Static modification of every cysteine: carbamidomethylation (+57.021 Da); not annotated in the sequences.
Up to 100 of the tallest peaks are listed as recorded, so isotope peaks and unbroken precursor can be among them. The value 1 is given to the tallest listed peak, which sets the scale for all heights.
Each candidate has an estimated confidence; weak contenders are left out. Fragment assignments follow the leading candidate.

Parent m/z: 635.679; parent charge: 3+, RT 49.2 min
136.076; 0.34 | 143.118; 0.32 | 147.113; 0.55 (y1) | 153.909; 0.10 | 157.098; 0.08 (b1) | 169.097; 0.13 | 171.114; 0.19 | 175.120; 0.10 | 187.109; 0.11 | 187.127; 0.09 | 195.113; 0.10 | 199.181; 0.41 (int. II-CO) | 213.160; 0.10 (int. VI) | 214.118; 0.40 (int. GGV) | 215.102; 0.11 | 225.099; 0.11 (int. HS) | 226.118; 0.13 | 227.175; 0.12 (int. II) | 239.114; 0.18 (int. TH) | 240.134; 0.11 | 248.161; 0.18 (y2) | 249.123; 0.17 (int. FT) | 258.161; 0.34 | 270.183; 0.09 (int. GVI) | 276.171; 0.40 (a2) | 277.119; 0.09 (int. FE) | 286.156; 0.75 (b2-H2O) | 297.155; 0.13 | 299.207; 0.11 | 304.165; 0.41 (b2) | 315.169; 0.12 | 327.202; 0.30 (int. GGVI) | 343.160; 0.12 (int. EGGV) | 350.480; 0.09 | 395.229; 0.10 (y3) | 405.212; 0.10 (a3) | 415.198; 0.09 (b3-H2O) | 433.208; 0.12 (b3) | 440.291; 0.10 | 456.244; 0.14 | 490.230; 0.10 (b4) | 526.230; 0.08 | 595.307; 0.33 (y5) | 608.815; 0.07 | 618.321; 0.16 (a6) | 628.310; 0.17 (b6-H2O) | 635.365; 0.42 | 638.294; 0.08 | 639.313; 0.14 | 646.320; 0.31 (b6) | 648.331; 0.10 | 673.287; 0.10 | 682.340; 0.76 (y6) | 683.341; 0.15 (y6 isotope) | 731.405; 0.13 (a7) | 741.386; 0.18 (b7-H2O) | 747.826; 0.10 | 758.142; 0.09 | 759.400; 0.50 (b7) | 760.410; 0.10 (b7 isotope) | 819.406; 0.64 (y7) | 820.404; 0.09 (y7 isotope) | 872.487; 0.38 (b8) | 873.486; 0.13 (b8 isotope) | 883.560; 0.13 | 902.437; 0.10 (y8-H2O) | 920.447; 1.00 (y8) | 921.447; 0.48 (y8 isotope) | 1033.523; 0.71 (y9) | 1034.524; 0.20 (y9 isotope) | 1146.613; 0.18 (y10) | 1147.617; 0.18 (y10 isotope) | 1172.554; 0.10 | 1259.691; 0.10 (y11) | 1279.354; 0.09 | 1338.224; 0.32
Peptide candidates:
1. (fo)-KFEGGVIIITHSAEFTK (0.90)
Modified residues: formylation on the N-terminus; Intensity explained: 72%; Bonds covered: 14 of 16; Protein: Elongation factor 3 (SMACR_03040, A0A8S8ZNZ7); Protein positions: 953-969; Organism: Sordaria macrospora

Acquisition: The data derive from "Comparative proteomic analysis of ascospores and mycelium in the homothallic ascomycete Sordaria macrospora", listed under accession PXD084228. The sample under study is from Sordaria macrospora. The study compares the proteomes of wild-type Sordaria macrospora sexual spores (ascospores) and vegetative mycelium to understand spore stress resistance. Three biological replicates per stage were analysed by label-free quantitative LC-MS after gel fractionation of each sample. Recorded for this sample: genotype: wild type; medium: SWG medium. Proteolysis was carried out with trypsin. Acquisition: HCD on Q Exactive HF.